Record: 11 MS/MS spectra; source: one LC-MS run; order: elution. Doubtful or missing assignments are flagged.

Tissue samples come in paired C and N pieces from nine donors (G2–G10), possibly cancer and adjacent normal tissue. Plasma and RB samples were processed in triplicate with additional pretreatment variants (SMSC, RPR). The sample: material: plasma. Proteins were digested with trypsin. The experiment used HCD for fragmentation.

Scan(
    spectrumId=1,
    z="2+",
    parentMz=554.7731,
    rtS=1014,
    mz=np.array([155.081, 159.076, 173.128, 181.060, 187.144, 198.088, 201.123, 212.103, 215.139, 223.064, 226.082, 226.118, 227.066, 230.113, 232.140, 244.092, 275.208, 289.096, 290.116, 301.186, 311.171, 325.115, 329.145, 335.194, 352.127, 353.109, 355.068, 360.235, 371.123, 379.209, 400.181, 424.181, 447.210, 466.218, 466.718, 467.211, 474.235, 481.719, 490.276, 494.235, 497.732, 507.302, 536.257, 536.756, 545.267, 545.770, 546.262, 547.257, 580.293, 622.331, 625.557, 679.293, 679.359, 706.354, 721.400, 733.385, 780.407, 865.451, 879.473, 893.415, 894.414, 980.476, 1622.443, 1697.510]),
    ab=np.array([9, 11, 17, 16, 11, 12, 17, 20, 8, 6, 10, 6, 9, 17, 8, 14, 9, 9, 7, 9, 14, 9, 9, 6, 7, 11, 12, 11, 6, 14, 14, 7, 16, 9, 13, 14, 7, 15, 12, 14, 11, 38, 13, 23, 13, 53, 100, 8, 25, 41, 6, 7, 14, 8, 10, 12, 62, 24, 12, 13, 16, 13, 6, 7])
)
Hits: {"QDGSVDFGRK": "99%"}
Assigned peaks: 360.235 [y3 +GRK] | 507.302 [y4 +F] | 622.331 [y5 +D] | 721.400 [y6 +V] | 865.451 [y8 +GS] | 980.476 [y9 +D] | 244.092 [b2 +QD] | 481.719 [b9^2] | 490.276 [y4-NH3] | 226.082 [b2-H2O] | 227.066 [b2-NH3] | 371.123 [b4-NH3] | 545.770 [p-H2O^2] | 546.262 [p-NH3^2]

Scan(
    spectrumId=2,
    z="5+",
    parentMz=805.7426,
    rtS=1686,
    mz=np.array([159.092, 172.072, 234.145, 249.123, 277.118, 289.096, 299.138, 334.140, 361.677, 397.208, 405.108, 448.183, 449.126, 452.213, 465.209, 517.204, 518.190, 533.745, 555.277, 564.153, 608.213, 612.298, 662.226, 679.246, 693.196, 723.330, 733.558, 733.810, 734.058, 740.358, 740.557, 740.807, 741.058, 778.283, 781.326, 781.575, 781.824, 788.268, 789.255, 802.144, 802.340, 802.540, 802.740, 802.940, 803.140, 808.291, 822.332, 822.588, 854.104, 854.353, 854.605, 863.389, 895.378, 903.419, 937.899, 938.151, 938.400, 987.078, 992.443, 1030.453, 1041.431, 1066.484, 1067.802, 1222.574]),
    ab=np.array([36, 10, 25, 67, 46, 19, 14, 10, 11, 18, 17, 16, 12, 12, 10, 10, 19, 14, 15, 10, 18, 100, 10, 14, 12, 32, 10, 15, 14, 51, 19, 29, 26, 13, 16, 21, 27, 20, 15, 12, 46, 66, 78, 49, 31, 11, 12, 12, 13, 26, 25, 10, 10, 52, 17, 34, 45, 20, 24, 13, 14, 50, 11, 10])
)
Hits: {"FEGNC[+57.0215]AEQDGSGWWM[+15.9949]NKC[+57.0215]HAGHLNGVYYQGGTYSK": "90%"}
Assigned peaks: 234.145 [y2 +SK] | 397.208 [y3 +Y] | 555.277 [y5 +GT] | 612.298 [y6 +G] | 740.358 [y7 +Q] | 903.419 [y8 +Y] | 452.213 [y8^2] | 1066.484 [y9 +Y] | 533.745 [y9^2] | 1222.574 [y11 +GV] | 1030.453 [y27^3] | 277.118 [b2 +FE] | 334.140 [b3 +G] | 448.183 [b4 +N] | 608.213 [b5 +C[+57.0215]] | 679.246 [b6 +A] | 808.291 [b7 +E] | 987.078 [b26^3] | 1041.431 [b27^3 +Y] | 723.330 [y7-NH3] | 361.677 [y7-H2O^2] | 662.226 [b6-NH3] | 249.123 [a2] | 802.144 [p-H2O^5] | 802.340 [p-NH3^5] | 172.072 [int. GN] | 159.092 [immonium W] | 802.540 [p-NH3^5 13C] | 802.740 [p-NH3^5 13C2] | 802.940 [p-NH3^5 13C3]

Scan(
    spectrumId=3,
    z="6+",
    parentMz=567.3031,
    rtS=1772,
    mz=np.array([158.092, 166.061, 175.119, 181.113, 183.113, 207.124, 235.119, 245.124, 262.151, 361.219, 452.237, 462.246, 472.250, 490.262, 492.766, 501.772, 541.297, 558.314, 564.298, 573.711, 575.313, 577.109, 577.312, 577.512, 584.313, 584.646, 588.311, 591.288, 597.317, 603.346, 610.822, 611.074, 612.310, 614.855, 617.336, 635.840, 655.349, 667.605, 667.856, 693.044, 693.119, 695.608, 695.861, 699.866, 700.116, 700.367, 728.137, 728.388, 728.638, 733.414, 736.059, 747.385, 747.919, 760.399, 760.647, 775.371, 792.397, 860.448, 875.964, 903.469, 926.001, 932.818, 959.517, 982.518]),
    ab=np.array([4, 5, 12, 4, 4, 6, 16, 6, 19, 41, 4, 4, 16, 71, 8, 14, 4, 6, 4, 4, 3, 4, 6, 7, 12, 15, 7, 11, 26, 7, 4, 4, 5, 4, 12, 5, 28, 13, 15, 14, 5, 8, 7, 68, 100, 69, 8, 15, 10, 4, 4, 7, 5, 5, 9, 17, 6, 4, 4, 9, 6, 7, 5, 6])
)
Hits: {"SPRPSSYKVILGAHQEVNLEPHVQEIEVSR": "99%"}
Assigned peaks: 175.119 [y1 +R] | 262.151 [y2 +S] | 361.219 [y3 +V] | 181.113 [y3^2] | 490.262 [y4 +E] | 603.346 [y5 +I] | 860.448 [y7 +QE] | 959.517 [y8 +V] | 597.317 [y10^2 +PH] | 612.310 [b6] | 775.371 [b7 +Y] | 903.469 [b8 +K] | 452.237 [b8^2] | 501.772 [b9^2 +V] | 558.314 [b10^2 +I] | 614.855 [b11^2 +L] | 541.297 [b15^3] | 875.964 [b16^2 +E] | 584.313 [b16^3] | 617.336 [b17^3 +V] | 982.518 [b18^2 +N] | 655.349 [b18^3] | 693.044 [b19^3 +L] | 736.059 [b20^3 +E] | 932.818 [b25^3] | 158.092 [y1-NH3] | 245.124 [y2-NH3] | 472.250 [y4-H2O] | 588.311 [y10-H2O^2] | 492.766 [b9-H2O^2] | 564.298 [p-H2O^6] | 207.124 [int. PH-CO] | 235.119 [int. PH] | 462.246 [int. PHVQ] | 591.288 [int. PHVQE] | 584.646 [b16^3 13C]

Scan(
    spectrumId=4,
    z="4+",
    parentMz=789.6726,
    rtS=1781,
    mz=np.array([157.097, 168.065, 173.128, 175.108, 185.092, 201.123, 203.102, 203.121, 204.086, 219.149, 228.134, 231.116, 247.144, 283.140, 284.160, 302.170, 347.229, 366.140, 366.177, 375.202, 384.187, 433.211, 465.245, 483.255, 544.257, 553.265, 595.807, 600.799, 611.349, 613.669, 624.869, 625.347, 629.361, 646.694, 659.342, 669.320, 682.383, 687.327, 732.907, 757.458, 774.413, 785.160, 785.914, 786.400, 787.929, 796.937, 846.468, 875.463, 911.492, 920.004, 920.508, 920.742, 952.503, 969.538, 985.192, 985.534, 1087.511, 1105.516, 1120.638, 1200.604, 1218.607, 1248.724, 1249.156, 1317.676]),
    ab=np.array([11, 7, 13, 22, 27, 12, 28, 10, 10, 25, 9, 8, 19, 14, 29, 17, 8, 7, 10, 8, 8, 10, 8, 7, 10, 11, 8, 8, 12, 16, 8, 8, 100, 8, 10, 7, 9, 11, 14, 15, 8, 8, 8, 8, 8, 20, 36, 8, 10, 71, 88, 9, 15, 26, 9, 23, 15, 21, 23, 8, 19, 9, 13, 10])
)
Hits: {"TTVMVKNEDSLVFVQTDKSIYKPGQTVK": "99%"}
Assigned peaks: 347.229 [y3 +TVK] | 629.361 [y6 +PGQ] | 757.458 [y7 +K] | 1120.638 [y10 +SIY] | 1248.724 [y11 +K] | 624.869 [y11^2] | 682.383 [y12^2 +D] | 732.907 [y13^2 +T] | 796.937 [y14^2 +Q] | 846.468 [y15^2 +V] | 920.004 [y16^2 +F] | 613.669 [y16^3] | 969.538 [y17^2 +V] | 646.694 [y17^3] | 985.192 [y26^3] | 203.102 [b2 +TT] | 302.170 [b3 +V] | 433.211 [b4 +M] | 774.413 [b7 +VKN] | 1105.516 [b10 +EDS] | 553.265 [b10^2] | 1218.607 [b11 +L] | 1317.676 [b12 +V] | 659.342 [b12^2] | 875.463 [b23^3] | 611.349 [y6-H2O] | 787.929 [y14-H2O^2] | 911.492 [y16-NH3^2] | 185.092 [b2-H2O] | 284.160 [b3-H2O] | 1087.511 [b10-H2O] | 544.257 [b10-H2O^2] | 1200.604 [b11-H2O] | 600.799 [b11-H2O^2] | 175.108 [a2] | 785.160 [p-H2O^4] | 173.128 [int. TV-CO] | 201.123 [int. TV] | 203.121 [int. VM-CO] | 219.149 [int. VF-CO] | 228.134 [int. VQ] | 231.116 [int. VM] | 247.144 [int. VF] | 283.140 [int. PGQ] | 375.202 [int. FVQ] | 384.187 [int. PGQT] | 483.255 [int. PGQTV] | 920.508 [y16^2 13C] | 985.534 [y26^3 13C]

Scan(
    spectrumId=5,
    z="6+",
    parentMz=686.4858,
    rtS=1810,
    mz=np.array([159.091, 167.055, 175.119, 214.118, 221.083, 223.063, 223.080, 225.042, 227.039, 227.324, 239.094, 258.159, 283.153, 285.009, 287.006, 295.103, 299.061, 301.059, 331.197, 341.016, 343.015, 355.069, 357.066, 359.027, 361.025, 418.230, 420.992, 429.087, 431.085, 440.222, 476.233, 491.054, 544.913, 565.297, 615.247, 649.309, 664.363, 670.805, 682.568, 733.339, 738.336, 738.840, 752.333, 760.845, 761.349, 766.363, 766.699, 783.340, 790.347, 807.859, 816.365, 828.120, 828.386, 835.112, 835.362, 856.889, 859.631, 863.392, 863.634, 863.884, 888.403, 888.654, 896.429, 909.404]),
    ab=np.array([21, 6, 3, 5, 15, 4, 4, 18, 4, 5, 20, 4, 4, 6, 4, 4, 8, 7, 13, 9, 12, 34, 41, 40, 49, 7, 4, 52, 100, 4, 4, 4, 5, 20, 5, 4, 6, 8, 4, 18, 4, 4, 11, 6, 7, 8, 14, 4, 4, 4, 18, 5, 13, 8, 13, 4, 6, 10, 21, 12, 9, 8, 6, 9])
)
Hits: {"VNYKDRSPC[+57.0215]YGYQWVSEEHEEAHHTAYLVFSPSK": "90%"}
Assigned peaks: 331.197 [y3 +PSK] | 418.230 [y4 +S] | 565.297 [y5 +F] | 283.153 [y5^2] | 664.363 [y6 +V] | 733.339 [y19^3] | 766.363 [y20^3 +V] | 828.386 [y21^3 +W] | 214.118 [b2 +VN] | 670.805 [b11^2] | 752.333 [b12^2 +Y] | 816.365 [b13^2 +Q] | 909.404 [b14^2 +W] | 807.859 [b13-NH3^2] | 159.091 [immonium W] | 766.699 [y20^3 13C]

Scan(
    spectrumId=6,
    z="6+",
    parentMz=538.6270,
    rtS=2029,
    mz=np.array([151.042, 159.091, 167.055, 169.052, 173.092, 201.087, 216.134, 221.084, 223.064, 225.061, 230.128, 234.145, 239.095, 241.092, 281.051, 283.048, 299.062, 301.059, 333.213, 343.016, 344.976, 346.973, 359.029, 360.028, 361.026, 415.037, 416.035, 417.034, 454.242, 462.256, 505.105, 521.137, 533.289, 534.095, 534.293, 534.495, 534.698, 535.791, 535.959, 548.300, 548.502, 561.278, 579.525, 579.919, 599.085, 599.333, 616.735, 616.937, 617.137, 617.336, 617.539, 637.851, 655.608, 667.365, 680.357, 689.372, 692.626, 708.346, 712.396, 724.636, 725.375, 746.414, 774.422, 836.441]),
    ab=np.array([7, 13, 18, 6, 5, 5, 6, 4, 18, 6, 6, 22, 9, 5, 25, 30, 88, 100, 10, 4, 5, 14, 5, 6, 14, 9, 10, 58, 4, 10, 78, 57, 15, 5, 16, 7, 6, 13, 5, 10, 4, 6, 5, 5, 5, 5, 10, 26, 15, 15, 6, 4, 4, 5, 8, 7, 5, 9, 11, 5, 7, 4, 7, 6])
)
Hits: {"AEYFLVLAVLNSGTNPIIYTLTNKEMRR": "60%", "other": "40%"}
Assigned peaks: 462.256 [y3 +MRR] | 617.336 [y15^3] | 201.087 [b2 +AE] | 836.441 [b7] | 173.092 [a2] | 535.791 [p-NH3^6] | 535.959 [p-NH3^6 13C]

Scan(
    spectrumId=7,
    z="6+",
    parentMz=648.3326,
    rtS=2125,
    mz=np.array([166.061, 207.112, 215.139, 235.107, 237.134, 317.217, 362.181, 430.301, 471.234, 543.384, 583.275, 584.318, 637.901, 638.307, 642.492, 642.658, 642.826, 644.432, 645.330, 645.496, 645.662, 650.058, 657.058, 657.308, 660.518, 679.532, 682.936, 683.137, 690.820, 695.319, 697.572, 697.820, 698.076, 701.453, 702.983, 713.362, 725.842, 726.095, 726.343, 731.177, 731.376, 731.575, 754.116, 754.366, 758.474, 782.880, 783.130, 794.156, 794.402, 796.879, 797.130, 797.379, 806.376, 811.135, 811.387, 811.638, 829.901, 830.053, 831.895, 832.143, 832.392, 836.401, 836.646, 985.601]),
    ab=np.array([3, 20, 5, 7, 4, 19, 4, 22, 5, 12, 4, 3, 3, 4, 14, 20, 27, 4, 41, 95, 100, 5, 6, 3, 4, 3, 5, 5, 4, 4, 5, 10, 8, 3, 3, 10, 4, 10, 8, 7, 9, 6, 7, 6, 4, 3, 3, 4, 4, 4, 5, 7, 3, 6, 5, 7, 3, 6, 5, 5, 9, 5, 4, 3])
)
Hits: {"SFVHLEPMSHELPC[+57.0215]GHTQTVQAHYILNGGTLLGLK": "90%"}
Assigned peaks: 317.217 [y3 +GLK] | 430.301 [y4 +L] | 543.384 [y5 +L] | 644.432 [y6 +T] | 701.453 [y7 +G] | 758.474 [y8 +G] | 985.601 [y10 +LN] | 235.107 [b2 +SF] | 471.234 [b4 +VH] | 584.318 [b5 +L] | 713.362 [b6 +E] | 583.275 [b10^2] | 207.112 [a2] | 645.330 [p-H2O^6] | 645.496 [p-NH3^6] | 695.319 [int. PMSHEL] | 645.662 [p-NH3^6 13C]

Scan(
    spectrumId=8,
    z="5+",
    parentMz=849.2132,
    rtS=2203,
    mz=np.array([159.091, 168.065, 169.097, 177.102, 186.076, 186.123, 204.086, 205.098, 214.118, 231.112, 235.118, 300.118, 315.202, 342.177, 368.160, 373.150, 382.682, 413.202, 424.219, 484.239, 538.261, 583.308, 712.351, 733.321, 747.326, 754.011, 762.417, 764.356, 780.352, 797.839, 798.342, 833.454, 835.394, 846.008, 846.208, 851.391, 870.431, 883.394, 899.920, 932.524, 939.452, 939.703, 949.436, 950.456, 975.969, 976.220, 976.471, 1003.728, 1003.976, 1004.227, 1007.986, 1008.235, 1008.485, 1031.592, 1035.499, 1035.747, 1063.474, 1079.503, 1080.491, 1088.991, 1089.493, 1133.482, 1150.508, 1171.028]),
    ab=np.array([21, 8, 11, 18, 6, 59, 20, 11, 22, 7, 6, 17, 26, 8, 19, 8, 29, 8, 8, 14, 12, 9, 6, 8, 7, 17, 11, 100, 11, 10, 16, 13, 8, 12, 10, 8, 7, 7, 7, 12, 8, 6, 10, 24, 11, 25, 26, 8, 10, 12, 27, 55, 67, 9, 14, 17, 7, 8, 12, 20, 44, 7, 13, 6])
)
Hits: {"NVQFNYPHTSVTDVTQNNFHNYFGGSEIVVAGKFDPAK": "60%", "other": "40%"}
Assigned peaks: 315.202 [y3 +PAK] | 762.417 [y7] | 833.454 [y8 +A] | 932.524 [y9 +V] | 1031.592 [y10 +V] | 214.118 [b2 +NV] | 342.177 [b3 +Q] | 413.202 [y4-NH3] | 186.123 [a2]

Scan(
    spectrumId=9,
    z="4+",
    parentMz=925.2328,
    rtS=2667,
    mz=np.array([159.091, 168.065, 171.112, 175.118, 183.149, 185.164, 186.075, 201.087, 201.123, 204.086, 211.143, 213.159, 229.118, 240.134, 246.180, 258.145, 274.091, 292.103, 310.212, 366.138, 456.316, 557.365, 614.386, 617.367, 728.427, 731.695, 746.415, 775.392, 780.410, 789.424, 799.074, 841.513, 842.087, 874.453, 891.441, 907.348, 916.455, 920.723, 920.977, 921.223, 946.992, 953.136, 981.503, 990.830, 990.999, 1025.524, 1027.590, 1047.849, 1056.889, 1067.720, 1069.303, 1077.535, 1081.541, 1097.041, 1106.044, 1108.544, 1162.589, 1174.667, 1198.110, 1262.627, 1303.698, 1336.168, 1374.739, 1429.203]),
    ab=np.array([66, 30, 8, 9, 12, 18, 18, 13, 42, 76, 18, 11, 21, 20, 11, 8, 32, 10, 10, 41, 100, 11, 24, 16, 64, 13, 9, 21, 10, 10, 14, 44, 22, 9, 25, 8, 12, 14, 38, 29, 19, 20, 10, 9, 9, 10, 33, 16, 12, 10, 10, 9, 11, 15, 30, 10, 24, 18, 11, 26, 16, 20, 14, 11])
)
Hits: {"VIEKFPAPVHIC[+57.0215]VSWESSSGIAEFWINGTPLVK": "99%"}
Assigned peaks: 246.180 [y2 +VK] | 456.316 [y4 +PL] | 557.365 [y5 +T] | 614.386 [y6 +G] | 728.427 [y7 +N] | 841.513 [y8 +I] | 1027.590 [y9 +W] | 1174.667 [y10 +F] | 1303.698 [y11 +E] | 1374.739 [y12 +A] | 213.159 [b2 +VI] | 617.367 [b5 +EKF] | 789.424 [b14^2] | 946.992 [b16^2 +WE] | 1077.535 [b19^2 +SSS] | 1106.044 [b20^2 +G] | 1162.589 [b21^2 +I] | 775.392 [b21^3] | 1198.110 [b22^2 +A] | 799.074 [b22^3] | 1262.627 [b23^2 +E] | 842.087 [b23^3] | 1336.168 [b24^2 +F] | 1429.203 [b25^2 +W] | 953.136 [b25^3] | 990.830 [b26^3 +I] | 1047.849 [b28^3 +NG] | 1081.541 [b29^3 +T] | 981.503 [b17-H2O^2] | 1097.041 [b20-H2O^2] | 185.164 [a2] | 920.723 [p-H2O^4] | 920.977 [p-NH3^4] | 171.112 [int. GI] | 183.149 [int. PL-CO] | 201.087 [int. AE] | 211.143 [int. PL] | 240.134 [int. EK-H2O] | 258.145 [int. EK] | 310.212 [int. PLV] | 159.091 [immonium W] | 921.223 [p-NH3^4 13C]

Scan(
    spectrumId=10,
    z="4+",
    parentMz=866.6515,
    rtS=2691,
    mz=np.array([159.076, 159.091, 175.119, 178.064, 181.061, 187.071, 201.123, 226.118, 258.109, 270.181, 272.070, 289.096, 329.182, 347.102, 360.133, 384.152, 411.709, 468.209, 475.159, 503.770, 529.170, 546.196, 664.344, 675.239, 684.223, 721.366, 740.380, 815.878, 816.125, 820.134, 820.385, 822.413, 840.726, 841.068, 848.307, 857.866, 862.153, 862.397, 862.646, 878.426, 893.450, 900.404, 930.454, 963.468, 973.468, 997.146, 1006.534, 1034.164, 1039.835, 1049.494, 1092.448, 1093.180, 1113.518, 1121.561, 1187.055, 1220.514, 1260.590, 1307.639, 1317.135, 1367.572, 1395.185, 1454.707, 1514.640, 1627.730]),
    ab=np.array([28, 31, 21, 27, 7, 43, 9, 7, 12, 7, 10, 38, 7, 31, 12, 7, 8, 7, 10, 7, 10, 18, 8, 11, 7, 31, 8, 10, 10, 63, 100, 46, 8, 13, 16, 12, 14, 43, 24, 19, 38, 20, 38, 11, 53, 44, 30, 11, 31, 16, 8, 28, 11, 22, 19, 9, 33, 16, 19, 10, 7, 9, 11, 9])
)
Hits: {"GEC[+57.0215]QAEGVLFFQGDREWFWDLATGTMKER": "99%"}
Assigned peaks: 175.119 [y1 +R] | 664.344 [y5] | 721.366 [y6 +G] | 822.413 [y7 +T] | 411.709 [y7^2] | 893.450 [y8 +A] | 1006.534 [y9 +L] | 503.770 [y9^2] | 1121.561 [y10 +D] | 1307.639 [y11 +W] | 1454.707 [y12 +F] | 963.468 [y15^2 +REW] | 1049.494 [y17^2 +GD] | 1113.518 [y18^2 +Q] | 1187.055 [y19^2 +F] | 1260.590 [y20^2 +F] | 840.726 [y20^3] | 1317.135 [y21^2 +L] | 878.426 [y21^3] | 1395.185 [y23^2 +GV] | 930.454 [y23^3] | 973.468 [y24^3 +E] | 997.146 [y25^3 +A] | 1039.835 [y26^3 +Q] | 1093.180 [y27^3 +C[+57.0215]] | 820.134 [y27^4] | 187.071 [b2 +GE] | 347.102 [b3 +C[+57.0215]] | 475.159 [b4 +Q] | 546.196 [b5 +A] | 675.239 [b6 +E] | 529.170 [b5-NH3] | 1220.514 [b20-H2O^2] | 159.076 [a2] | 862.153 [p-H2O^4] | 862.397 [p-NH3^4] | 258.109 [int. AEG] | 270.181 [int. GVL] | 289.096 [int. C[+57.0215]Q] | 360.133 [int. C[+57.0215]QA] | 159.091 [immonium W] | 820.385 [y27^4 13C] | 841.068 [y20^3 13C] | 862.646 [p-NH3^4 13C]

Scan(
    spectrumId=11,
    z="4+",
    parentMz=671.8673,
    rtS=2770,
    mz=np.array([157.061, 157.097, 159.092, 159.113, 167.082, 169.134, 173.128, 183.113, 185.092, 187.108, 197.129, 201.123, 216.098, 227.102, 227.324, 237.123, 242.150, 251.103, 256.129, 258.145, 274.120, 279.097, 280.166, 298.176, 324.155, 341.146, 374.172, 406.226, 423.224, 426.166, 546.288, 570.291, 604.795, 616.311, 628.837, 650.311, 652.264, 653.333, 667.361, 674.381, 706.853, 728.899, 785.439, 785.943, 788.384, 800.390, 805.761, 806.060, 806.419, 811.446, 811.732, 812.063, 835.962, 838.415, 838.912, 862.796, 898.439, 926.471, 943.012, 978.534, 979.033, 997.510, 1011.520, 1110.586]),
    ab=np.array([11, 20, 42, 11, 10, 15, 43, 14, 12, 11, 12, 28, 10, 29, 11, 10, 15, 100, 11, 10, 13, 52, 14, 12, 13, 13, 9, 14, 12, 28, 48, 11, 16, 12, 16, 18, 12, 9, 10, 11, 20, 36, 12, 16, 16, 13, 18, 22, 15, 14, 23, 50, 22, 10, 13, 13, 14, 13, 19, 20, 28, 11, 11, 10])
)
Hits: {"VGLSGMAIADVTLLSGFHALRADLEK": "90%"}
Assigned peaks: 628.837 [y11^2] | 728.899 [y13^2 +LS] | 785.439 [y14^2 +L] | 835.962 [y15^2 +T] | 943.012 [y17^2 +DV] | 978.534 [y18^2 +A] | 805.761 [y23^3] | 157.097 [b2 +VG] | 616.311 [b7] | 258.145 [y2-H2O] | 667.361 [p-H2O^4] | 785.943 [y14^2 13C] | 979.033 [y18^2 13C]